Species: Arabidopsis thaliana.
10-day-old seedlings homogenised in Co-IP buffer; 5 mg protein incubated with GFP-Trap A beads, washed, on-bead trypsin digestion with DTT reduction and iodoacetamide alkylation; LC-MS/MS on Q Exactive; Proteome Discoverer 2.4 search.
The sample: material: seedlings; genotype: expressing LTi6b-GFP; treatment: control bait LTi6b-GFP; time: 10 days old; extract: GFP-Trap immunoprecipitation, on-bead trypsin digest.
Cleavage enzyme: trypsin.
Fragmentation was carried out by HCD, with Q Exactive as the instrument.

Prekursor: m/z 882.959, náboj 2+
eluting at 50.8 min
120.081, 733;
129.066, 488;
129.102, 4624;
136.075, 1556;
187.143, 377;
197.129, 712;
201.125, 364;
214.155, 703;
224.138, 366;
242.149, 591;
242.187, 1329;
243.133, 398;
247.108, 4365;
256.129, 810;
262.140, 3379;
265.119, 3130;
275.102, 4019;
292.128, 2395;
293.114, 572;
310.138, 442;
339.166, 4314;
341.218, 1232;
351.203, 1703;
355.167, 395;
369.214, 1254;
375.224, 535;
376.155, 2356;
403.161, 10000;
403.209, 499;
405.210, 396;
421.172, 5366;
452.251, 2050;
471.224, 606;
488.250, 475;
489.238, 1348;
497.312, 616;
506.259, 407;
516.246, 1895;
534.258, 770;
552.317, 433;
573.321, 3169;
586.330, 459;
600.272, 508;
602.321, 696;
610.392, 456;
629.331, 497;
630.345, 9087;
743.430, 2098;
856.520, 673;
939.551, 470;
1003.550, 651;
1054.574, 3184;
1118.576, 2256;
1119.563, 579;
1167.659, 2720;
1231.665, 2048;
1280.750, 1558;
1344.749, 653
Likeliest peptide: EYQIIDM(+15.99)LIGPTLKD
Confidence: 0.99
Alternatives: none
PTMs: oxidation on M7; Chemical formula: C79H129N17O26S; Monoisotopic mass: 1763.9015 Da; Share of listed intensity explained: 72%; Bonds covered: 11 of 14
Peak annotations:
- 262.14: y2 +KD
- 375.22: y3 +L
- 573.32: y5 +PT
- 630.35: y6 +G
- 743.43: y7 +I
- 856.52: y8 +L
- 1003.55: y9 +M(+15.99)
- 1118.58: y10 +D
- 1231.67: y11 +I
- 1344.75: y12 +I
- 293.11: b2 +EY
- 421.17: b3 +Q
- 534.26: b4 +I
- 939.55: y9-64
- 1054.57: y10-64
- 1167.66: y11-64
- 1280.75: y12-64
- 275.10: b2-18
- 403.16: b3-18
- 516.25: b4-18
- 629.33: b5-18
- 265.12: a2
- 506.26: a4
- 214.16: int QI-28
- 242.15: int QI
- 242.19: int LK
- 256.13: int GPT
- 292.13: int YQ
- 369.21: int IGPT
- 376.16: int IDM(+15.99)
- 489.24: int IIDM(+15.99)
- 136.08: Imm-Y